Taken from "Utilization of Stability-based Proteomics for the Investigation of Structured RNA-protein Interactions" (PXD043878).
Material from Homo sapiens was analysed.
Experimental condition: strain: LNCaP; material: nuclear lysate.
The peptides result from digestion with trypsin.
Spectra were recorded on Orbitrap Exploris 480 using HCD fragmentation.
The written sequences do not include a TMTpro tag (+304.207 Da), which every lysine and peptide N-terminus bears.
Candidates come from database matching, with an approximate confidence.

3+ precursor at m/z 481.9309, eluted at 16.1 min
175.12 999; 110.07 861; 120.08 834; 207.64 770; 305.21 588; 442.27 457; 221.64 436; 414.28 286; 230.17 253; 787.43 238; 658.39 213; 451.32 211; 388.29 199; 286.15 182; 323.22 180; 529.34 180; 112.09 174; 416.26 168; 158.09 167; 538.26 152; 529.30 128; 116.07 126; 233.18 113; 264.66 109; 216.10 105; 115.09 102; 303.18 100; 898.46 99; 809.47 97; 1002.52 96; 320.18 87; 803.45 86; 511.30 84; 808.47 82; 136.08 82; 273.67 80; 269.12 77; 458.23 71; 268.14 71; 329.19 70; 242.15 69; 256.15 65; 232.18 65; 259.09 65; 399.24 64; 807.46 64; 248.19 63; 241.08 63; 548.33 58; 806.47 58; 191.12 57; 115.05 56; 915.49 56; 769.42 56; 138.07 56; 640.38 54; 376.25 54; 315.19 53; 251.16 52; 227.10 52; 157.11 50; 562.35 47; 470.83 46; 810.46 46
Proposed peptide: HSQEELLQR
Certainty: very high
Close rivals: n/a
Modifications: only the fixed ones
Calculated mass: 1442.7802 Da
Precursor error: -6.5 ppm
Intensity explained: 59%
Cleavages seen: 8 of 8
Residues whose order the peaks leave open: none
What each peak is:
| m/z | ion |
|---|---|
| 175.12 | y1 +R |
| 303.18 | y2 +Q |
| 416.26 | y3 +L |
| 529.34 | y4 +L |
| 658.39 | y5 +E |
| 787.43 | y6 +E |
| 915.49 | y7 +Q |
| 1002.52 | y8 +S |
| 442.27 | b1 +H |
| 221.64 | b1++ |
| 529.30 | b2 +S |
| 329.19 | b3++ +Q |
| 458.23 | b5++ +EE |
| 157.11 | y1-H2O |
| 158.09 | y1-NH3 |
| 286.15 | y2-NH3 |
| 399.24 | y3-NH3 |
| 640.38 | y5-H2O |
| 769.42 | y6-H2O |
| 898.46 | y7-NH3 |
| 511.30 | b2-H2O |
| 256.15 | b2-H2O++ |
| 320.18 | b3-H2O++ |
| 414.28 | a1 |
| 216.10 | int. SQ |
| 241.08 | int. EE-H2O |
| 242.15 | int. LQ |
| 259.09 | int. EE |
| 110.07 | imm H |
| 112.09 | imm R-NH3 |
| 305.21 | intact tag |